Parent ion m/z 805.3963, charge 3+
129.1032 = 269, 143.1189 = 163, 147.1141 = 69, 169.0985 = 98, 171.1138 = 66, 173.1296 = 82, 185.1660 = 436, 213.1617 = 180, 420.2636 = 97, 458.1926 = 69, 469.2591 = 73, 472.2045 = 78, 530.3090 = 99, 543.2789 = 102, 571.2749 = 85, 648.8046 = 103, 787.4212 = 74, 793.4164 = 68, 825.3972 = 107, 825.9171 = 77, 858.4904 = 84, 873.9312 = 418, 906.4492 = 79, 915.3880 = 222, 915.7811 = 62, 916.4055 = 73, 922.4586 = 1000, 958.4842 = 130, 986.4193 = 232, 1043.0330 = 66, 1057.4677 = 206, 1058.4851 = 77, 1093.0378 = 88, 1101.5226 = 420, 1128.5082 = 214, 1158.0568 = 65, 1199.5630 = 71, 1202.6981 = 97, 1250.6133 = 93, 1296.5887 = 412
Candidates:
1. VLGDDAPPPKQPAAAASDEDFFR (firm)
Precursor error: +5.0 ppm | Matched intensity: 74% | Backbone bonds with an ion: 12 of 22 | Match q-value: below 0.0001 | Order not fixed by the main ion series: G3-A6, P9-Q11, S17-D20, F21-R23
Marked peaks: 469.2591 = y3, 915.3880 = y7, 458.1926 = y7 2+, 986.4193 = y8, 1057.4677 = y9, 1128.5082 = y10, 1199.5630 = y11, 1296.5887 = y12, 648.8046 = y12 2+, 825.3972 = y15 2+, 873.9312 = y16 2+, 922.4586 = y17 2+, 1101.5226 = y21 2+, 1158.0568 = y22 2+, 213.1617 = b2, 571.2749 = b6, 185.1660 = a2, 543.2789 = a6, 143.1189 = int LG-CO, 169.0985 = int AP, 171.1138 = int LG, 420.2636 = int PPPK

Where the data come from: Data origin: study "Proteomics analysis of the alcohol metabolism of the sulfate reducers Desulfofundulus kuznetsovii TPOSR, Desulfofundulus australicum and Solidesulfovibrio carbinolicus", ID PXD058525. Label-free proteomics of sulfate-reducing bacteria grown on different alcohols as electron donors, with lactate as a non-alcohol control, to identify the alcohol dehydrogenases and aldehyde oxidoreductases used. Desulfofundulus kuznetsovii TPOSR was grown on methanol, ethanol, propanediols, butanol, pentanol and heptanol, with and without cobalt and vitamin B12. Desulfofundulus australicum and Solidesulfovibrio carbinolicus were grown on methanol, ethanol and lactate, in biological triplicates. Conditions of this sample: material: cells; genotype: wild type; treatment: electron donor: ethanol; dose: 20 mM; medium: sulfate basal medium with cobalt and vitamin B12; time: mid-exponential phase. Digestion: trypsin. Instrument = Orbitrap Exploris 480; fragmentation = HCD.